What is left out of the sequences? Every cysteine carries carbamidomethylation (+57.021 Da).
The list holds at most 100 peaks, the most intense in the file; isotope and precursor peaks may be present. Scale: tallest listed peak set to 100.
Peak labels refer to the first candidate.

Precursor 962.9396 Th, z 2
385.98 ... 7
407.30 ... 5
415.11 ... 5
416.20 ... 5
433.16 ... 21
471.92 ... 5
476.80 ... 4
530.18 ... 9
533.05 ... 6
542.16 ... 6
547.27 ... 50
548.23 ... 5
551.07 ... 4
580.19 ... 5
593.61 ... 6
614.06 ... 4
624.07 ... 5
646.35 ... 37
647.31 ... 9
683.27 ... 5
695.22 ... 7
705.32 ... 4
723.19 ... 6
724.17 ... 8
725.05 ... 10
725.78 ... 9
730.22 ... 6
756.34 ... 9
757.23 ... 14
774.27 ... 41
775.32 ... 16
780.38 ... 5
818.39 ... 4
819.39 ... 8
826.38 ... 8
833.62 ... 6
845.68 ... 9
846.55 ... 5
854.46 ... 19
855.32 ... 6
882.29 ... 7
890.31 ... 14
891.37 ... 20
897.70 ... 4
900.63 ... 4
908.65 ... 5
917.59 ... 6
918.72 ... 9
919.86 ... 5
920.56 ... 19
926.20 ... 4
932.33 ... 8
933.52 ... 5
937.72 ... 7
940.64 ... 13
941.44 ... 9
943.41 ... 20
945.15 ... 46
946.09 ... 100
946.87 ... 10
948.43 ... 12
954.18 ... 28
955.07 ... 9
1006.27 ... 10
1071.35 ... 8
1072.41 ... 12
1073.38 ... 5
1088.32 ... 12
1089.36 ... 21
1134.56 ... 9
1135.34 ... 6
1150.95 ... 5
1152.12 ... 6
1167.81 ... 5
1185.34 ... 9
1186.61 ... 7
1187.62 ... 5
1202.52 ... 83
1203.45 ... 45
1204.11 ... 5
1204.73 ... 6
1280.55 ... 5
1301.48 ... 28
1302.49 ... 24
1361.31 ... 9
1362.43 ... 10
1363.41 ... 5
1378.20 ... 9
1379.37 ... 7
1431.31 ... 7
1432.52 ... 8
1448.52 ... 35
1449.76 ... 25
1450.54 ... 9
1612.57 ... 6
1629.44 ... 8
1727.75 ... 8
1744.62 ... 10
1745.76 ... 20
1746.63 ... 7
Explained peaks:
- 1202.52: y9
- 547.27: y4
- 1203.45: y9 M+1
- 774.27: y6
- 646.35: y5
- 1448.52: y11
- 1301.48: y10
- 954.18: parent-H2O++
- 1302.49: y10 M+1
- 433.16: y3
- 943.41: y7-NH3
- 854.46: y13++
- 775.32: y6 M+1
- 757.23: y6-NH3
- 1088.32: y8
- 948.43: b8-NH3
- 725.05: y11++
- 1744.62: b14
- 647.31: y5 M+1
- 530.18: y4-NH3
- 756.34: y6-H2O
- 819.39: b7-H2O
- 1727.75: b14-NH3
- 1629.44: b13
- 1071.35: y8-NH3
- 695.22: a6
- 723.19: b6
- 1612.57: b13-NH3
- 415.11: y3-H2O
- 548.23: y4 M+1
- 624.07: b5
- 705.32: b6-H2O
Peptide: GCCVFVNQWQVNHDR(+6)
Match confidence: confident
Precursor error: +4.3 ppm; Explained intensity: 47%; Cleavages seen: 11 of 14; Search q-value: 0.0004; Order taken from the database: G1-C2, C3-V4, Q8-W9

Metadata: Organism(s): Mus musculus. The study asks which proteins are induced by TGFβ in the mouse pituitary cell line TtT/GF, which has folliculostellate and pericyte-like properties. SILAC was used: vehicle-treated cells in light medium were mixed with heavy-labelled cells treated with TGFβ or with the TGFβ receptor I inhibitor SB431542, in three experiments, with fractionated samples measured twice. Peptides were generated by digestion with trypsin. The instrument used was LTQ Orbitrap. Fragment masses are of low resolution, good to about 0.5 m/z.